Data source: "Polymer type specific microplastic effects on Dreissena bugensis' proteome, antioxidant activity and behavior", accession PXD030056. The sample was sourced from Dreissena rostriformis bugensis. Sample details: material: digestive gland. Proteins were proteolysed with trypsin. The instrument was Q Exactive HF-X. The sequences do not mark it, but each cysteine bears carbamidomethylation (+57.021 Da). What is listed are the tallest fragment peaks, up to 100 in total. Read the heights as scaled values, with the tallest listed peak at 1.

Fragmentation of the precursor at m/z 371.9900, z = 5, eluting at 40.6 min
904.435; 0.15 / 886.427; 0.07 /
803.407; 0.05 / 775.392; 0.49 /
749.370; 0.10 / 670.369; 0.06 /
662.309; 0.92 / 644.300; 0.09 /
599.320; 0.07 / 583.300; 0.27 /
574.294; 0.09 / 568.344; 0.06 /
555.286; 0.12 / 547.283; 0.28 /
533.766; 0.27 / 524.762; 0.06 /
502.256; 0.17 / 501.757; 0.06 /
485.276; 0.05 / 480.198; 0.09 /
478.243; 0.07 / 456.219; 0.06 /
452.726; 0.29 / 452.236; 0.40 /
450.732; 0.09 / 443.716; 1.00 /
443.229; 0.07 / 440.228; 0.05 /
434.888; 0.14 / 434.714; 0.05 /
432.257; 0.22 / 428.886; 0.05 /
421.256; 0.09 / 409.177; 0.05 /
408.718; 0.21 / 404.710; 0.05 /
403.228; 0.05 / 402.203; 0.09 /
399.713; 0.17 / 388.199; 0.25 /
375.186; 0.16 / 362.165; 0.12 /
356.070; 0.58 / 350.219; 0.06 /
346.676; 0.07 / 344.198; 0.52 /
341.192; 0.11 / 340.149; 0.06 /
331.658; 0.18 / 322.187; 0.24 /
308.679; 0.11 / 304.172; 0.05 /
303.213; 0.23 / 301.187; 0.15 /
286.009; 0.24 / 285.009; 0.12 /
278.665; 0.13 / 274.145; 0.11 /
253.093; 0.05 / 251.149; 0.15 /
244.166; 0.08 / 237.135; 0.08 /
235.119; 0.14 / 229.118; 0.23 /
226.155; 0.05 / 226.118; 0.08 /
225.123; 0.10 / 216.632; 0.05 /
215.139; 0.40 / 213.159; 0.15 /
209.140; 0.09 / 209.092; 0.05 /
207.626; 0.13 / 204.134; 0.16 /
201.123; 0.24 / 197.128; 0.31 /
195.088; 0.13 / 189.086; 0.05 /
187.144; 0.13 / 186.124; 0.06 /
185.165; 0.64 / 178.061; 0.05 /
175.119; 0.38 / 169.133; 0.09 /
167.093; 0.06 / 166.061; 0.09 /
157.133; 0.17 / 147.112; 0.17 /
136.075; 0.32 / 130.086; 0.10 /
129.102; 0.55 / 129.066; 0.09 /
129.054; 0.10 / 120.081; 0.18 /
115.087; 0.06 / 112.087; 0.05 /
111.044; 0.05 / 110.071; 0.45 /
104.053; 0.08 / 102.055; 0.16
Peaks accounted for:
ion	m/z
y1	147.112
y2	204.134
y3	341.192
y4	456.219
y5	555.286
y6^2+	346.676
y7	749.370
y7^2+	375.186
b4	478.243
b6^2+	362.165
y1-H2O	129.102
y1-NH3	130.086
y2-H2O	186.124
y10-H2O^2+	501.757
b2-H2O	226.118
immonium M	104.053
immonium H	110.071
Top candidate: DKPHMNIGTIGHVDHGK - 90%
Modifications: none; Molecular formula: C79H126N26O24S; Theoretical neutral mass: 1854.9159 Da; Precursor mass error: -1.2 ppm; Matched intensity: 15%; Source protein: Elongation factor Tu (DPMN_118685, A0A9D4GGW5); Protein positions: 54-70; Order taken from the database: D1-H4, M5-N6, I7-I10
Likely interfering peptide: LVEIDDEKR, 3+, precursor 372.87. Ions: y1 175.119, b2 213.159, y2 303.213, y3 432.257, y4 547.283, y5 662.309, y6 775.392, y7 904.435